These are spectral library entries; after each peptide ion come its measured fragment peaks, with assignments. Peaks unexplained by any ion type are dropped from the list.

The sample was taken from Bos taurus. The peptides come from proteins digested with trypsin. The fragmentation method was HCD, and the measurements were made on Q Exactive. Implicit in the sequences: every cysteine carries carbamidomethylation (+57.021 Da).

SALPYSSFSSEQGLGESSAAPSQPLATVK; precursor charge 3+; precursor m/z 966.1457
159.0767 85 b_2
187.0707 53 internal GE
233.1272 46 internal PY-CO
246.1812 37 y_2
261.1258 53 internal PY
272.1622 67 b_3
313.1514 47 internal PSQ
347.2310 58 y_3
348.1554 38 internal PYS
470.7768 177 y_9^2
506.2989 45 y_10^2
532.2756 60 b_5
619.3087 64 b_6
628.4030 220 y_6
706.3326 50 b_7
853.4236 58 b_8
940.5480 999 y_9
1011.5872 246 y_10
1082.6201 103 y_11
1169.6432 64 y_12
1256.6771 111 y_13
1341.6030 58 b_13
1442.7607 39 y_15
1454.6642 43 b_14
Reliability: secure